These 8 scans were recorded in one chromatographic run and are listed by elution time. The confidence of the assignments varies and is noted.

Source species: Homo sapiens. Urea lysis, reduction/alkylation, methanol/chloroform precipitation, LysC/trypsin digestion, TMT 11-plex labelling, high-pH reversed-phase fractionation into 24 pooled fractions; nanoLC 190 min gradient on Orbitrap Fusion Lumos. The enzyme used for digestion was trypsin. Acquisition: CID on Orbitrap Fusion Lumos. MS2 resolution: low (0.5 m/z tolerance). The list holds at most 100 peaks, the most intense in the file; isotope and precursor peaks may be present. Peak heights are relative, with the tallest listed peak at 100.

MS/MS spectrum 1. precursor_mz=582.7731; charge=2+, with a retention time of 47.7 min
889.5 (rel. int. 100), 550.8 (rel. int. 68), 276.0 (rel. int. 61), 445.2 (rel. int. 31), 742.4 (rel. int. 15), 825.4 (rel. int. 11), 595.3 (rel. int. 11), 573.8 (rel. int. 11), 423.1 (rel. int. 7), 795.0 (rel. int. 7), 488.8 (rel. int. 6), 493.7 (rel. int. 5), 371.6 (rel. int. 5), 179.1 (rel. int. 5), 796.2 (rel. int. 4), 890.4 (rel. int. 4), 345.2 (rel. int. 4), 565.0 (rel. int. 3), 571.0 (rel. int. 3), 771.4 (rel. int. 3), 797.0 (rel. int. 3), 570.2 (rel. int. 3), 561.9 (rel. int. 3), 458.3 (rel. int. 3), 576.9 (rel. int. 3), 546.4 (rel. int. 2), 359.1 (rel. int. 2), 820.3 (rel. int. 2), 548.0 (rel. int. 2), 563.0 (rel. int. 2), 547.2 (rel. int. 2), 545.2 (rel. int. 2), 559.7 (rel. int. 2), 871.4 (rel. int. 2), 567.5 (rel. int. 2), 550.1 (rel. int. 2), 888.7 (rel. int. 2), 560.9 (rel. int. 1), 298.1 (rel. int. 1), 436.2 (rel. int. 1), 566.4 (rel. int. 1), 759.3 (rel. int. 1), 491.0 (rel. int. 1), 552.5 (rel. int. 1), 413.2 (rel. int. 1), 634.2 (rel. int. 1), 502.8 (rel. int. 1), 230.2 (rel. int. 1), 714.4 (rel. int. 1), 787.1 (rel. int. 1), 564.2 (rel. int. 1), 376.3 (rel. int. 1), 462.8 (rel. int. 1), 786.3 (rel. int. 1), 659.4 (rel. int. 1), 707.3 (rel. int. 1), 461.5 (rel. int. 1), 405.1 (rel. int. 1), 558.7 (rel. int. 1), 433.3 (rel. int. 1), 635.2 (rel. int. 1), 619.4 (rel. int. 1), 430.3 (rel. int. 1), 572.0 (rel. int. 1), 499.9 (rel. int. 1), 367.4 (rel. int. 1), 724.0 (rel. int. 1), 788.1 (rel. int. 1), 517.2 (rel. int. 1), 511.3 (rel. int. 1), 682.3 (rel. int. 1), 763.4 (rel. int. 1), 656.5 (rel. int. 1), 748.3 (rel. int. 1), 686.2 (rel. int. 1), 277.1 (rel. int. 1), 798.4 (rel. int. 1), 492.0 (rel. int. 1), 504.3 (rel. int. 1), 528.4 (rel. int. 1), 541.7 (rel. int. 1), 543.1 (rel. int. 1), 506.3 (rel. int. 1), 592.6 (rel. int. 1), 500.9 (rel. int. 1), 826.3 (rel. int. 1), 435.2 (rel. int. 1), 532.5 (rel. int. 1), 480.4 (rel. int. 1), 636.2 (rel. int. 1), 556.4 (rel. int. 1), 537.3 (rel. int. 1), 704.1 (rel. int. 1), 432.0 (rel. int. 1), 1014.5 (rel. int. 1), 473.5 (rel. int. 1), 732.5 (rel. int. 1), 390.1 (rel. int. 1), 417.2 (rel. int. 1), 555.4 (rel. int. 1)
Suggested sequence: (+229.16)-DIHFM(+15.99)PC(+57.02)
Reliability: firm
Error: +0.9 ppm
Interpreted peaks: y1 (179.1), y2 (276.0), b1 (345.2), b4++ (371.6), y3 (423.1), b5++ (445.2), b2 (458.3), b6++ (493.7), y4 (570.2), prec-H2O++ (573.8), b3 (595.3), b4 (742.4), b5 (889.5), b5 iso1 (890.4)

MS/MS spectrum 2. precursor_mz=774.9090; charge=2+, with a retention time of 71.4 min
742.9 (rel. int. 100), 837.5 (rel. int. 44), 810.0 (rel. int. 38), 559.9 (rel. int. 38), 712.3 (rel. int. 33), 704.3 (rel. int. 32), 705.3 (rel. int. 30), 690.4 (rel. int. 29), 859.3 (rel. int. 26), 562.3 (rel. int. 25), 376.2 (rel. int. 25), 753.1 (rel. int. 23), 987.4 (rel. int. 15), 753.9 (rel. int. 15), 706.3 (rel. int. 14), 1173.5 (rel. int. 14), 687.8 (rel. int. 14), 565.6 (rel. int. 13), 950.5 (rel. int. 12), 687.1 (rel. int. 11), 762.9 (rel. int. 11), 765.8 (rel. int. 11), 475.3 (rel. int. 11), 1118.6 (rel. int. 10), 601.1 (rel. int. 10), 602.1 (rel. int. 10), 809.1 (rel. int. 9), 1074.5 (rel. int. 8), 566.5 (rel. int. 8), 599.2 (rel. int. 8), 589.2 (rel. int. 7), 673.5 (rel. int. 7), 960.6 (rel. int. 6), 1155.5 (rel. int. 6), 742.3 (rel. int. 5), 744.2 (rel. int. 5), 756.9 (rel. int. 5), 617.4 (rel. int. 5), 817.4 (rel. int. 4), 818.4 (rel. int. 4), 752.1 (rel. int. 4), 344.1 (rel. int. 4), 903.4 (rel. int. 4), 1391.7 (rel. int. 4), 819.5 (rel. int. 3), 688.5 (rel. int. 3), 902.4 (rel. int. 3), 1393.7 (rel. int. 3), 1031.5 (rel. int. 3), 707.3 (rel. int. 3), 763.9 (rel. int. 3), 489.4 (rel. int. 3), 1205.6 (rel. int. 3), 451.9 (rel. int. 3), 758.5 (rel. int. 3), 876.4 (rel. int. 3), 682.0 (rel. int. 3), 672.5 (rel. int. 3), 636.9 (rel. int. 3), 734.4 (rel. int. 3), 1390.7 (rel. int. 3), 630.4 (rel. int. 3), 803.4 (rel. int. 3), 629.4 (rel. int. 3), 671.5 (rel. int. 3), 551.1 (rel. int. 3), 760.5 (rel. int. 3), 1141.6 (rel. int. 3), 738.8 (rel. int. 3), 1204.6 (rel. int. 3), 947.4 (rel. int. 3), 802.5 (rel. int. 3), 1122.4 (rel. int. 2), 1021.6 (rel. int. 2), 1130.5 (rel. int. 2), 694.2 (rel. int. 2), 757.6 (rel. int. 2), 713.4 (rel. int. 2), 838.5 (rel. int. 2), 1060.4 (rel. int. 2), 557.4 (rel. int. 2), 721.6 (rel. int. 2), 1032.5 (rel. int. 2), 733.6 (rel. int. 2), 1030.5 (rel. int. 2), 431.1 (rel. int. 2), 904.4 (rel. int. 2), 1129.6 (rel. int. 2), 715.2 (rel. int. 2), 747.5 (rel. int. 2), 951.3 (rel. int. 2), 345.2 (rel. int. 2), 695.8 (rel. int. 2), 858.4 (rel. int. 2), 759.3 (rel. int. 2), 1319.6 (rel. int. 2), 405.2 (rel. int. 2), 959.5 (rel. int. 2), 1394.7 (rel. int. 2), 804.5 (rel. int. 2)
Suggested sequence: ADEDPALFQSVK(+229.16)
Reliability: firm
Error: +0.0 ppm
Protein match: Phosphatidylinositol transfer protein beta isoform (PITPNB, P48739)
Interpreted peaks: y1 (376.2), b4 (431.1), y2 (475.3), y8++ (559.9), y3 (562.3), b6 (599.2), y9++ (617.4), y4-H2O (672.5), y4 (690.4), b7-H2O (694.2), b7 (712.3), b7 iso1 (713.4), prec-H2O++ (765.8), y5 (837.5), y5 iso1 (838.5), b8 (859.3), y6 (950.5), y6 iso1 (951.3), b9 (987.4), y7 (1021.6), b10 (1074.5), y8 (1118.6), b11-H2O (1155.5), b11 (1173.5)

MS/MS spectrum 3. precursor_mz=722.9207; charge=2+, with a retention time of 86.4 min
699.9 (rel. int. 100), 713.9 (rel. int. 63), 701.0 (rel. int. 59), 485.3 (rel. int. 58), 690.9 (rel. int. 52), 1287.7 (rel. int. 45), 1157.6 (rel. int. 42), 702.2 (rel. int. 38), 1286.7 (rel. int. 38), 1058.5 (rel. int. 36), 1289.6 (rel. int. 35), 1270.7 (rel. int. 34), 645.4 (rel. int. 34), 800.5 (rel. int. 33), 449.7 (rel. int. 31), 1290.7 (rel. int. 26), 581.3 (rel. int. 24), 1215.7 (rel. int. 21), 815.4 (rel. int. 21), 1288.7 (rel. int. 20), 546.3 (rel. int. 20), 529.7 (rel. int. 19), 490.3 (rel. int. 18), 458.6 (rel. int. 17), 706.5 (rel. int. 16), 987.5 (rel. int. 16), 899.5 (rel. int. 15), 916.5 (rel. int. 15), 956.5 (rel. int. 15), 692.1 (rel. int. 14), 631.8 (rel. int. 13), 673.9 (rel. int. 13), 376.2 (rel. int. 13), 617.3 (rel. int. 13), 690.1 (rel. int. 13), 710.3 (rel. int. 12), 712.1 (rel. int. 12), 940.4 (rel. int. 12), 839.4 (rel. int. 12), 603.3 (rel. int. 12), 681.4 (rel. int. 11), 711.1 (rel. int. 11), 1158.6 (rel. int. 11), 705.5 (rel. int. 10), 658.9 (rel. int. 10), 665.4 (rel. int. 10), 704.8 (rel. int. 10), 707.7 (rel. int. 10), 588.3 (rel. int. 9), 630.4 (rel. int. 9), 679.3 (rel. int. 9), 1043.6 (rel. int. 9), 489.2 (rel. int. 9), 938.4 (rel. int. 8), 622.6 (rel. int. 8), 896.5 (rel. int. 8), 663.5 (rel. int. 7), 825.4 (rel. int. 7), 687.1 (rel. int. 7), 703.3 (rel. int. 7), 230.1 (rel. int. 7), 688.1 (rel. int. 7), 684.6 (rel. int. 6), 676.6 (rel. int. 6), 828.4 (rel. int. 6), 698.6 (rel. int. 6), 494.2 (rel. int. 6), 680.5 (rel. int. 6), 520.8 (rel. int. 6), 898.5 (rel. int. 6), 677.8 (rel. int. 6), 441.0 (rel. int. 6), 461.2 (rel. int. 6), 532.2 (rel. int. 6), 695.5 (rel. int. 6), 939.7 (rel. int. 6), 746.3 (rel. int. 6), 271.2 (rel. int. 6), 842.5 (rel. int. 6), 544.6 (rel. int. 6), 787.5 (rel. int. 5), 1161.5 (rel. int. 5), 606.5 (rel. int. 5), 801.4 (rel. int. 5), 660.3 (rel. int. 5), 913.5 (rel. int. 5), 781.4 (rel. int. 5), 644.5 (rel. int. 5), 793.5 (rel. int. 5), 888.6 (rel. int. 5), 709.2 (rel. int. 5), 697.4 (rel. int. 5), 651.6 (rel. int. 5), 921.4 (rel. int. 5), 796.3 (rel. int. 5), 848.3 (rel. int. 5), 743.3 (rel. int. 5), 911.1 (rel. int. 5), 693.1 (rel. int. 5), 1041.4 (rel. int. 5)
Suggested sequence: (+229.16)-GS(+27.99)SGVGLTAAVLR
Reliability: fair
Alternative assignments: (+229.16)-GSS(+27.99)GVGLTAAVLR (speculative)
Protein match: DNA replication licensing factor MCM7 (MCM7, P33993)
Interpreted peaks for the leading candidate: y2-NH3 (271.2), a3 (461.2), b3 (489.2), b4 (546.3), a5 (617.3), y6 (630.4), b5 (645.4), prec-H2O++ (713.9), y8 (800.5), y8 iso1 (801.4), b7 (815.4), b8-H2O (898.5), y9 or b8-NH3 (899.5), b8 (916.5), y10 (956.5), b9 (987.5), y11 (1043.6), b10 (1058.5), b11 (1157.6), y12 (1158.6), b12 (1270.7)

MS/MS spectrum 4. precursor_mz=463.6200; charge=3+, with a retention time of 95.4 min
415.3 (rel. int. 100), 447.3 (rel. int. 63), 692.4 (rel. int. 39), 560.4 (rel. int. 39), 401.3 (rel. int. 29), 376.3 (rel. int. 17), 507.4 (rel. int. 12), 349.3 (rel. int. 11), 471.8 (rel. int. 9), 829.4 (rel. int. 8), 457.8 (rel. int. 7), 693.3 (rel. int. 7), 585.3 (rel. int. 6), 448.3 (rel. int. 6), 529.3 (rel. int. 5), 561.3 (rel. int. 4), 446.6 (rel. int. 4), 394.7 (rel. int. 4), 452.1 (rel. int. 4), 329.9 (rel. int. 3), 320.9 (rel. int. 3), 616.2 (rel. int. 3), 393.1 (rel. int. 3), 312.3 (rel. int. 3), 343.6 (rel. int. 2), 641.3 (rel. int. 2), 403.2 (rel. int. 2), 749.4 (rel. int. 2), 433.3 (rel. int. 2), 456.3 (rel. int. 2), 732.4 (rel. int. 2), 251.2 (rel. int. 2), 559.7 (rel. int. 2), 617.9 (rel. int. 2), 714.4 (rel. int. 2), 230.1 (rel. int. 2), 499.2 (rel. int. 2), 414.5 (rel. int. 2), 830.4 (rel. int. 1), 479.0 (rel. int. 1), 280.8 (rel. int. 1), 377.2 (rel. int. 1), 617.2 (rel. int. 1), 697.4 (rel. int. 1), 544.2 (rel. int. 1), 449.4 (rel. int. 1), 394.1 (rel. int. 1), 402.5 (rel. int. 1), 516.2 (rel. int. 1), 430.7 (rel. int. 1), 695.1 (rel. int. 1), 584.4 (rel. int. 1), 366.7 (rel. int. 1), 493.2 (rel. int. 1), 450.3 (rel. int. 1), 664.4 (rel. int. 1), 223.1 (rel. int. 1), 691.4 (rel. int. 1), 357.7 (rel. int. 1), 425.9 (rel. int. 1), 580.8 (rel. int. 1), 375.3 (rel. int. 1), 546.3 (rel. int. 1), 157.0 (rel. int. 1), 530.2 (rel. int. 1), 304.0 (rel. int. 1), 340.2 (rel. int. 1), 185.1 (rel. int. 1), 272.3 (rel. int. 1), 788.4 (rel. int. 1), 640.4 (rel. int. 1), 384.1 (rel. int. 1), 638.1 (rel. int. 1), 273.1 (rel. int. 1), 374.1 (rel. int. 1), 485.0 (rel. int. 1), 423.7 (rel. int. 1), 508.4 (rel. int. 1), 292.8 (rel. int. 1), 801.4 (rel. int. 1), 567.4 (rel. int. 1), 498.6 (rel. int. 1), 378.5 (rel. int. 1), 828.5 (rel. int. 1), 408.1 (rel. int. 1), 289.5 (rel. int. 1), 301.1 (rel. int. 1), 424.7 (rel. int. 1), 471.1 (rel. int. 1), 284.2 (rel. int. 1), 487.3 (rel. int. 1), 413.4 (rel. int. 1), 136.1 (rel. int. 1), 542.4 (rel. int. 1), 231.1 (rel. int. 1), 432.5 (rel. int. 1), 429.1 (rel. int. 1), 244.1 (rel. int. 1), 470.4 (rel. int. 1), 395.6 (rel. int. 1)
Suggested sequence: (+229.16)-WLYHLAK(+229.16)
Reliability: fair
Interpreted peaks: y4++ (349.3), y1 (376.3), y1 iso1 (377.2), b4++ (415.3), y2 (447.3), y2 iso1 (448.3), prec-H2O+++ (457.8), b5++ (471.8), b6++ (507.4), b2 (529.3), b2 iso1 (530.2), y3 (560.4), y3 iso1 (561.3), b3 (692.4), b3 iso1 (693.3), b4 (829.4), b4 iso1 (830.4)

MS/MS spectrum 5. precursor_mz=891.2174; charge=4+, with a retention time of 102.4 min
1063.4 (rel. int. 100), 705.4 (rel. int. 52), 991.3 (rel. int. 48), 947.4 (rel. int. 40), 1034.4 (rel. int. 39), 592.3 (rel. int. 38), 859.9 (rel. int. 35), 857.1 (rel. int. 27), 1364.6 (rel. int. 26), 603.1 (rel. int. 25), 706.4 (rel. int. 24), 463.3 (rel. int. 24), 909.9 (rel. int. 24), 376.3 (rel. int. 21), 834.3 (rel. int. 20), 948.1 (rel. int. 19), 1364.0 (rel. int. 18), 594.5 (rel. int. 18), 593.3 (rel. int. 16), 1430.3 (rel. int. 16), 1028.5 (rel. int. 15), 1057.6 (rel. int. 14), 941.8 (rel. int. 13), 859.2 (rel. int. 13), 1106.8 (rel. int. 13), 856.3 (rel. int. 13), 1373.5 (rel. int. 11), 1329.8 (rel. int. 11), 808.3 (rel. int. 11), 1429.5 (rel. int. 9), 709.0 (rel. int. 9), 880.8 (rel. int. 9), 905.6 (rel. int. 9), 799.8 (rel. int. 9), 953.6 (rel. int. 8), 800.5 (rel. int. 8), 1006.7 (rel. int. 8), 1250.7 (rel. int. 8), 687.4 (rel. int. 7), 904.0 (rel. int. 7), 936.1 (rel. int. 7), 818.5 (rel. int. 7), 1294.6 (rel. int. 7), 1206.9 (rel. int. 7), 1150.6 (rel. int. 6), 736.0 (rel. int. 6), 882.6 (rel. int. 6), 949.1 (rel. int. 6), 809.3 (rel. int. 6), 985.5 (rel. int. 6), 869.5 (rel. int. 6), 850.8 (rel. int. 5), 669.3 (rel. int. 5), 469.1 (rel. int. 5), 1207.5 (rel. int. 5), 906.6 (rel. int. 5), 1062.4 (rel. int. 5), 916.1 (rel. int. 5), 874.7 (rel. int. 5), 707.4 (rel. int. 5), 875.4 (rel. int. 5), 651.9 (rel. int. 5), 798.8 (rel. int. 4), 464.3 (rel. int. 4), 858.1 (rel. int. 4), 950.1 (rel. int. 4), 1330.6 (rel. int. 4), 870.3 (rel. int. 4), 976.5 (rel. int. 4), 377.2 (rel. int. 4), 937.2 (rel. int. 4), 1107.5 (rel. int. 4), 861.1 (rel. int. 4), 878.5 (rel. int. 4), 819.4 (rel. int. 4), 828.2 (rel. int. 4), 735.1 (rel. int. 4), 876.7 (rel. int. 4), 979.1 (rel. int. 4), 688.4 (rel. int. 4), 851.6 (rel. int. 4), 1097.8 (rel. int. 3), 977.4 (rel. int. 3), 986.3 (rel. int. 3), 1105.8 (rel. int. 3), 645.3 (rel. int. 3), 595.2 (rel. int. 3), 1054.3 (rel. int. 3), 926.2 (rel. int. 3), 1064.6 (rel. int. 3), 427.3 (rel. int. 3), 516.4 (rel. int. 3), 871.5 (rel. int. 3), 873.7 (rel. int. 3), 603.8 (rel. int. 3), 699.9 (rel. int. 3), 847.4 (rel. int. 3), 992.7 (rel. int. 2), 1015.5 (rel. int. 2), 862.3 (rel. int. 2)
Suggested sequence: TGQEYK(+229.16)PGNPPAEIGQNISSNSSASILESK(+229.16)
Reliability: firm
Error: +1.1 ppm
Protein match: Bifunctional glutamate/proline--tRNA ligase (EPRS1, P07814)
Interpreted peaks: y1 (376.3), y1 iso1 (377.2), y2 (463.3), y2 iso1 (464.3), y3 (592.3), y3 iso1 (593.3), b9++ (603.1), y4-H2O (687.4), y4 (705.4), y4 iso1 (706.4), b13++ (799.8), y5 (818.5), y5 iso1 (819.4), b14++ (856.3), y6 (905.6), y6 iso1 (906.6), y7 (976.5), y7 iso1 (977.4), y9 (1150.6), b26++ (1429.5)

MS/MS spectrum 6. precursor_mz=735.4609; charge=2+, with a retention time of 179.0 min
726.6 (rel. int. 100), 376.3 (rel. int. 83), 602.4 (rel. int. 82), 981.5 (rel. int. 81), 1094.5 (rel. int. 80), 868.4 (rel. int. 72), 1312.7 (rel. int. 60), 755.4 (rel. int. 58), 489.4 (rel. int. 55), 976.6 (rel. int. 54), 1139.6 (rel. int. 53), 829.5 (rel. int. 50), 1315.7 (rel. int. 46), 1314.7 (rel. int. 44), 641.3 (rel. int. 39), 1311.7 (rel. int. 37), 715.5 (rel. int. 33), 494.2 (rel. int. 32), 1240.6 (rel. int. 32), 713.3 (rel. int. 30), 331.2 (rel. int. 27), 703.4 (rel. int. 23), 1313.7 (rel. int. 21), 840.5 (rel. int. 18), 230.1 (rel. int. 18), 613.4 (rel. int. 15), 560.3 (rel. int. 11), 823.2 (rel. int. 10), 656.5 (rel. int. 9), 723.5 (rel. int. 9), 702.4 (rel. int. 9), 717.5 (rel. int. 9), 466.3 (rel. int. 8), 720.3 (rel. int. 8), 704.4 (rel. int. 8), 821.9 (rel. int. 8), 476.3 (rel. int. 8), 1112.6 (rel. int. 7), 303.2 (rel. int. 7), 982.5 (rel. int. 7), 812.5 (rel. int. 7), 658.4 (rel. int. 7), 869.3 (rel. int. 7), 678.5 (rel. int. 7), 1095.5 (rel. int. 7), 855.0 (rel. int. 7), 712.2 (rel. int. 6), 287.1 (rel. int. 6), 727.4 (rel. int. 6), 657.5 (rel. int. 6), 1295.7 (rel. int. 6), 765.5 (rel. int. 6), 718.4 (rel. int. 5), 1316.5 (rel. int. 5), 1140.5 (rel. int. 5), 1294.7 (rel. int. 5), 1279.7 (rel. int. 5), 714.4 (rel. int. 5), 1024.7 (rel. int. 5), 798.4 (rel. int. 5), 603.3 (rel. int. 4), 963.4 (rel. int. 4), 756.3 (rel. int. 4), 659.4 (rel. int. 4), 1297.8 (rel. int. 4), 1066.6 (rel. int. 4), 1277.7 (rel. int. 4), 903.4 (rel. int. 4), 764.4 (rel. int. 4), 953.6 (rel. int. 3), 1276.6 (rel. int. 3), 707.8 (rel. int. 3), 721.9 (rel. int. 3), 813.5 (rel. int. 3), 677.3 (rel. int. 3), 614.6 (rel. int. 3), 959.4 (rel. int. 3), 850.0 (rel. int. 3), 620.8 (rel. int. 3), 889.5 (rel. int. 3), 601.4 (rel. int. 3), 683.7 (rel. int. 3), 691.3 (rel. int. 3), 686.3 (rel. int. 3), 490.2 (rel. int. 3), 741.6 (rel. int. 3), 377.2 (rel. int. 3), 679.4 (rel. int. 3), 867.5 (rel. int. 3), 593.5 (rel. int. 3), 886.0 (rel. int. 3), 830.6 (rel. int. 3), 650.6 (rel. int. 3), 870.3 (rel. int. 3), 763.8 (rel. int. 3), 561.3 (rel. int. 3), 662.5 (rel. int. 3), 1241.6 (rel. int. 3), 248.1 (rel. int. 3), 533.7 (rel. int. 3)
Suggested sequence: (+229.16)-TYFNILIK(+229.16)
Reliability: firm
Error: +0.9 ppm
Protein match: Nardilysin (NRDC, O43847)
Interpreted peaks: a1 (303.2), b1 (331.2), y1 (376.3), y1 iso1 (377.2), a2 (466.3), b2-H2O (476.3), y2 (489.4), y2 iso1 (490.2), b2 (494.2), y3 (602.4), y3 iso1 (603.3), a3 (613.4), b3 (641.3), y4 (715.5), prec-H2O++ (726.6), b4 (755.4), b4 iso1 (756.3), y5-NH3 (812.5), y5-NH3 iso1 (813.5), y5 (829.5), y5 iso1 (830.6), a5 (840.5), b5 (868.4), b5 iso1 (869.3), b6-H2O (963.4), y6 (976.6), b6 (981.5), b6 iso1 (982.5), a7 (1066.6), b7 (1094.5), b7 iso1 (1095.5), y7 (1139.6), y7 iso1 (1140.5)

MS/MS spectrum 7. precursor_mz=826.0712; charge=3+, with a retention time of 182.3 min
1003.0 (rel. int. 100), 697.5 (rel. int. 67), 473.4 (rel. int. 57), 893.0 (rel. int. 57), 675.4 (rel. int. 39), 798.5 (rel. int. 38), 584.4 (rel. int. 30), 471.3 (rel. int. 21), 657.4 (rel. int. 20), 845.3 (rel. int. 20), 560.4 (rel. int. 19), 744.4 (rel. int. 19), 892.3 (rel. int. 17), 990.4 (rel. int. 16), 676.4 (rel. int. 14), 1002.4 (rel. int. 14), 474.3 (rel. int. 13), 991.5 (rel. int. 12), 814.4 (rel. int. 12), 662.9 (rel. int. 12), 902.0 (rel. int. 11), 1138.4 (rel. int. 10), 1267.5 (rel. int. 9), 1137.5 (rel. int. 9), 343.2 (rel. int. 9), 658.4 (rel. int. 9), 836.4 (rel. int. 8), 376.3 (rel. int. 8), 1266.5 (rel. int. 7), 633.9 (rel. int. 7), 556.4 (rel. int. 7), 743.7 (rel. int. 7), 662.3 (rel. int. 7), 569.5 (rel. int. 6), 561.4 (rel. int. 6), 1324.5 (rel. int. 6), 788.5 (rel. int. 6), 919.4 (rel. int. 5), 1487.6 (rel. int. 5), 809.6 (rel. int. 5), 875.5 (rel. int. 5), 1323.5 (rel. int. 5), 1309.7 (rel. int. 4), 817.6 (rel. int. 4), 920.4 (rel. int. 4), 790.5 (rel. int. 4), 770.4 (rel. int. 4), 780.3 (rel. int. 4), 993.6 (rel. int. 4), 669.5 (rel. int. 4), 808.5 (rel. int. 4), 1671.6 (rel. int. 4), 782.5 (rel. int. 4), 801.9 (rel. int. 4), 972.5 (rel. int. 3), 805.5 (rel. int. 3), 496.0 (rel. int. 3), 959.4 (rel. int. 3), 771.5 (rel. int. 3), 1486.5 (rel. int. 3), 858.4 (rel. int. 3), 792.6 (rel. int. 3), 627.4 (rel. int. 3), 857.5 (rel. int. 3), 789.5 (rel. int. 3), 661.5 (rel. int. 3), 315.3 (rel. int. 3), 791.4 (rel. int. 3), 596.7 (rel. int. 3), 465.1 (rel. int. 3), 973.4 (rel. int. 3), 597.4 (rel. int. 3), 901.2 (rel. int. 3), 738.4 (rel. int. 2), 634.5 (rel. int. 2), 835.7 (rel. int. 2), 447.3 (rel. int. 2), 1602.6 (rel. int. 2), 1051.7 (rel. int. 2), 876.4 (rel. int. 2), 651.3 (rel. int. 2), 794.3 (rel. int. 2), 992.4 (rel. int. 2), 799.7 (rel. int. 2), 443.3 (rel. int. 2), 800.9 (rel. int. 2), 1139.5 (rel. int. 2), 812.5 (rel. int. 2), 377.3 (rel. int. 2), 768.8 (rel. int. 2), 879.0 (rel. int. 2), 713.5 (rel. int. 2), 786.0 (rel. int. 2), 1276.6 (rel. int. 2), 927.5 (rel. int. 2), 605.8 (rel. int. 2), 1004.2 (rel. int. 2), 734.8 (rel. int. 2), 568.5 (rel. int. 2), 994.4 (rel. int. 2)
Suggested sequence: (+229.16)-SYFYEAFEGYDSIDSPK(+229.16)
Reliability: firm
Error: +1.2 ppm
Protein match: 26S proteasome non-ATPase regulatory subunit 11 (PSMD11, O00231)
Interpreted peaks: y1 (376.3), y1 iso1 (377.3), y2 (473.4), y2 iso1 (474.3), y3 (560.4), y3 iso1 (561.4), b3 (627.4), b8++ (633.9), y4-H2O (657.4), y4 (675.4), y4 iso1 (676.4), y5 (788.5), y5 iso1 (789.5), b4 (790.5), b4 iso1 (791.4), b12++ (845.3), y6-H2O (857.5), y6-NH3 (858.4), y6 (875.5), y6 iso1 (876.4), b13-H2O++ (892.3), b5 (919.4), b6 or y7 (990.4), b15++ (1002.4), b7 (1137.5), b8 (1266.5), b9 (1323.5)

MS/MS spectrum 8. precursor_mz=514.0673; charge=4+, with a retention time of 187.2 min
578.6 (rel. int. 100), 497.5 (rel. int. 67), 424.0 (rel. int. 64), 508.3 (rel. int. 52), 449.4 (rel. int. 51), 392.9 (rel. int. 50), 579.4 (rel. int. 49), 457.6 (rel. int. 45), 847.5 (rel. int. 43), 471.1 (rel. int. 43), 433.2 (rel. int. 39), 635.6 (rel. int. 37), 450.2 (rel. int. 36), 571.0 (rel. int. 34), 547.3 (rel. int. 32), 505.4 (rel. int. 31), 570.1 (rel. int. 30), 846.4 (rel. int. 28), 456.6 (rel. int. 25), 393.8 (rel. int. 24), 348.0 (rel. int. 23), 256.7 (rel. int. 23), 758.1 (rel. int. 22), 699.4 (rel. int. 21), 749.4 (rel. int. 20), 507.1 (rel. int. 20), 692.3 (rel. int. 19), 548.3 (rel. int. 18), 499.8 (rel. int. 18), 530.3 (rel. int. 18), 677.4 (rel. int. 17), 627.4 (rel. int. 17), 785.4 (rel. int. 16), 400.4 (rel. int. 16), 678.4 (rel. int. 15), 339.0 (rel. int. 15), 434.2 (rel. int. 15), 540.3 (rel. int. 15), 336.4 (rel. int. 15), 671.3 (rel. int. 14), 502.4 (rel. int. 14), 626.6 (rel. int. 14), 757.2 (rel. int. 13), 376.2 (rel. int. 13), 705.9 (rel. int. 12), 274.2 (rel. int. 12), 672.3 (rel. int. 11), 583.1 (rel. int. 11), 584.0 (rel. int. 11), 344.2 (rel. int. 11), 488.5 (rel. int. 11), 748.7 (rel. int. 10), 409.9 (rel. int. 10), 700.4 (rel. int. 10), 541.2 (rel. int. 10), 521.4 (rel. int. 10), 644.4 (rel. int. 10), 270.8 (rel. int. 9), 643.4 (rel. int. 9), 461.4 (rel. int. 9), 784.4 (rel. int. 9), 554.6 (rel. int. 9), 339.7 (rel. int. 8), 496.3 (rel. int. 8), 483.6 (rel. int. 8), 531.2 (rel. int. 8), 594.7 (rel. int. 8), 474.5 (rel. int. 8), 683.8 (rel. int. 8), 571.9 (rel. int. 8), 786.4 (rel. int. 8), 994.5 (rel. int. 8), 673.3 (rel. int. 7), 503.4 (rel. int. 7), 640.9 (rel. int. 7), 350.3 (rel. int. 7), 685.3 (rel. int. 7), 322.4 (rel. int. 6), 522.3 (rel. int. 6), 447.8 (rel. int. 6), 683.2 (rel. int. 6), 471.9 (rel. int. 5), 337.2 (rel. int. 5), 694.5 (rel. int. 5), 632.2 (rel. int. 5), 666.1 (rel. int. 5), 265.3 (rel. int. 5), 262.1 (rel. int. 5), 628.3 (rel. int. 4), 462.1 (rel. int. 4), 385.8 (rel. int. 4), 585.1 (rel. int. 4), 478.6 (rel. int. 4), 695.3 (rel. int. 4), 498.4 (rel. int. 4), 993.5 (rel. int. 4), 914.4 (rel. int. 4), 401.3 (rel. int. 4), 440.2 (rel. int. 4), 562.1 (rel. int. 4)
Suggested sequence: (+229.16)-NPVMILNELRPGLK(+229.16) via the M+1 peak
Reliability: firm
Protein match: Double-stranded RNA-specific editase 1 (ADARB1, P78563)
Interpreted peaks: b1 (344.2), y1 (376.2), y9+++ (424.0), b7-H2O++ (497.5), y7++ (521.4), b3 (540.3), b8++ (571.0), y8++ (578.6), b9++ (627.4), y4 (643.4), b4 (671.3), y11++ (757.2), b5 (784.4)